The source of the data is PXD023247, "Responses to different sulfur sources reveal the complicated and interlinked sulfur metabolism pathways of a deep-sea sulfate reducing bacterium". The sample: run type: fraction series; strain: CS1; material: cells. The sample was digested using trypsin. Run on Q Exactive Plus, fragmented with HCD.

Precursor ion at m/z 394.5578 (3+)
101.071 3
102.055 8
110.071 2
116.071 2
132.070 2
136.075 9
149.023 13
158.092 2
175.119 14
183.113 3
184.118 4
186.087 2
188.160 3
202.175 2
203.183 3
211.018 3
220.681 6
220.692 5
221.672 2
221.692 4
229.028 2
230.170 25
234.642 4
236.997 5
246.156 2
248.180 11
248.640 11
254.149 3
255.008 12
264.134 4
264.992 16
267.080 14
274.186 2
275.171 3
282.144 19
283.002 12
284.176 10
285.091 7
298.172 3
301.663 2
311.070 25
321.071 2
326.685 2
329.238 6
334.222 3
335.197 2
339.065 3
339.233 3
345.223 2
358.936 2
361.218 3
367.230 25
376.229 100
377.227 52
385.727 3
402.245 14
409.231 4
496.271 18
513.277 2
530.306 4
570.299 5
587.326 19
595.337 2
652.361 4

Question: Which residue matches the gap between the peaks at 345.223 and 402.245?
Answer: The peaks are 57.022 apart, matching glycine (G) with residue mass 57.021.

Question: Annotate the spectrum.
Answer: y1 +R 175.119; y2 +V 274.186; y3 +A 345.223; y4 +G 402.245; y5 +Q 530.306; y6 +G 587.326; b1 +[TMT6plex]-H 367.230; b1++ 184.118; b2 +E 496.271; b2++ 248.640; b3 +V 595.337; b3++ 298.172; b4 +G 652.361; b4++ 326.685; y1-NH3 158.092; y5-NH3 513.277; y6-NH3 570.299; a1 339.233; imm. Q 101.071; imm. E 102.055; imm. H 110.071; tag ion 230.170

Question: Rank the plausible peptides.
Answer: [TMT6plex]-HEVGQGAVR
Estimated probability: 99%

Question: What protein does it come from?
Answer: Hydrogenase expression/formation protein HypE (hypE, A0ABX6NI24), residues 292 to 300.

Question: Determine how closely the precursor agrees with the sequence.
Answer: Calc. m/z 394.5578, error 0.0 ppm.

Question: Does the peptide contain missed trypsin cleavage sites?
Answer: No missed cleavages.